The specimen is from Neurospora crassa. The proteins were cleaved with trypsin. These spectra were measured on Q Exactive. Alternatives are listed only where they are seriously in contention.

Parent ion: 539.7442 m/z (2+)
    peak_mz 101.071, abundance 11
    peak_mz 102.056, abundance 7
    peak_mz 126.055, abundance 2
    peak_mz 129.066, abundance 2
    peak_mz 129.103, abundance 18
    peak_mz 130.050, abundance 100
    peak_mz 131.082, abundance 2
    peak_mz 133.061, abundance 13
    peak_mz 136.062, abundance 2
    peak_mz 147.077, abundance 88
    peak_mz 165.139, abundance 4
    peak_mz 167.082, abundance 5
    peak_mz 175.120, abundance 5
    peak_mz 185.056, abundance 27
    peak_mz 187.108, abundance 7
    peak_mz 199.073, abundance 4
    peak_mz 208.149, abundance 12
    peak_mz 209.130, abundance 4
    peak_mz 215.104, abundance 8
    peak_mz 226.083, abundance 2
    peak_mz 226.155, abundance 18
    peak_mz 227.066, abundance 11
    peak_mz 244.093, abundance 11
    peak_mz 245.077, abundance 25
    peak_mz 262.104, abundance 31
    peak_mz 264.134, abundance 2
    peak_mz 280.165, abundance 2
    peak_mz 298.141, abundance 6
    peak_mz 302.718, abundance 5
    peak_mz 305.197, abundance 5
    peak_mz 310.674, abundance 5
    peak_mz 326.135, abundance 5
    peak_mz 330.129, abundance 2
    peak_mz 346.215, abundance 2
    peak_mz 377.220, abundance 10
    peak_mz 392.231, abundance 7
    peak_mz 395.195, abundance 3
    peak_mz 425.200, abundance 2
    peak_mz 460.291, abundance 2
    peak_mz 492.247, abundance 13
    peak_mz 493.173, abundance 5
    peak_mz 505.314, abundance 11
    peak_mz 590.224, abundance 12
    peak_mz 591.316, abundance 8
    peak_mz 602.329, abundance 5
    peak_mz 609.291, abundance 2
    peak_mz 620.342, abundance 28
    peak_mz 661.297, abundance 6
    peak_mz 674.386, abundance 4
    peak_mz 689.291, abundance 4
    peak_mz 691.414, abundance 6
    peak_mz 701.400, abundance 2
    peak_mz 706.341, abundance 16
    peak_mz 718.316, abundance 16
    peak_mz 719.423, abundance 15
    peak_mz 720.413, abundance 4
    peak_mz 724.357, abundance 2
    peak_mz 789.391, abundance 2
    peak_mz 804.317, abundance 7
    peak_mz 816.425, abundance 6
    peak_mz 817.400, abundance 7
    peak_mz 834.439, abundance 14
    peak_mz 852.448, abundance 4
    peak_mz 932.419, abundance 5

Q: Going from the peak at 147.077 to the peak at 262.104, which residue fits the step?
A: The interval measures 115.027 and matches aspartate (D), residue mass 115.027.

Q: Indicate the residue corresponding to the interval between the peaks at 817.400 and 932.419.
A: Taking the difference yields 115.019, in agreement with aspartate (D), residue mass 115.027.

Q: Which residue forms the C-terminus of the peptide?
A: Q = glutamine.

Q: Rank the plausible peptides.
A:
  KPPS[Phospho]LDVDQ (0.99)

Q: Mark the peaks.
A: 147.08 y1, 262.10 y2, 226.16 b2, 718.32 b6, 817.40 b7, 932.42 b8, 129.07 y1-H2O, 130.05 y1-NH3, 244.09 y2-H2O, 245.08 y2-NH3, 209.13 b2-NH3, 305.20 b3-H2O, 392.23 b4-H3PO4, 505.31 b5-H3PO4, 620.34 b6-H3PO4, 310.67 b6-H3PO4++, 719.42 b7-H3PO4, 834.44 b8-H3PO4, 789.39 a7, 187.11 int DV-CO, 215.10 int DV, 330.13 int DVD, 493.17 int PS[Phospho]LD, 590.22 int PPS[Phospho]LD, 689.29 int PPS[Phospho]LDV, 101.07 imm(Q)